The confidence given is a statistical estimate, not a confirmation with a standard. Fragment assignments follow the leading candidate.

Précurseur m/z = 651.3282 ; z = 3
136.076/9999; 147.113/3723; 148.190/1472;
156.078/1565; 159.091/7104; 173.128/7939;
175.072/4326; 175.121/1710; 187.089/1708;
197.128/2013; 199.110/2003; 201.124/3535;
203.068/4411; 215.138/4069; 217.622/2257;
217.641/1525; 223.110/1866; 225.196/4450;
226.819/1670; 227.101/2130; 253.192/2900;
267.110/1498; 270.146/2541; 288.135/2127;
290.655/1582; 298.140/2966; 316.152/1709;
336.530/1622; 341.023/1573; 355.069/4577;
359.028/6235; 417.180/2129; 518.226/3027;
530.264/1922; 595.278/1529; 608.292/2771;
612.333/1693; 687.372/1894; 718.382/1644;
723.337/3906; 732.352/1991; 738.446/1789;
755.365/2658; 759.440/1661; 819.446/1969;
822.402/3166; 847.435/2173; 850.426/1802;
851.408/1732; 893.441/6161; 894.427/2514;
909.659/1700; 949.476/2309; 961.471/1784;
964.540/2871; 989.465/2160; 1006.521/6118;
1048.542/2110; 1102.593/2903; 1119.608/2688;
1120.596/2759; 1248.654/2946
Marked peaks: [(159.091, "imm. W"), (893.441, "y8"), (1006.521, "y9"), (203.068, "b2"), (175.072, "a2"), (723.337, "y6"), (147.113, "y1"), (822.402, "y7"), (518.226, "TTWE internal"), (298.140, "b3-H2O"), (1248.654, "y11"), (1102.593, "y10-NH3"), (1119.608, "y10"), (894.427, "b16-H2O^2"), (417.180, "TWE internal"), (530.264, "TWEI internal"), (316.152, "b3")]
Match: DSITTWEILAVSMS[Formyl]DKK, about even, 40% or DSITTWEILAVS[Formyl]MSDKK, about even, 40% or anything else, less likely, 20%
Source protein: Complement C3 (C3, P01024)
Residues: 797-813
Observed mass: 1950.963 Da

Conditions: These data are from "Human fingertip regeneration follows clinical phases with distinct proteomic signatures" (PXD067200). The material is from Homo sapiens. Conditions of this sample: material: wound fluid; clinical group: fingertip amputation wound; treatment: silicone finger cap. Enzyme: trypsin. The data come from Q Exactive HF.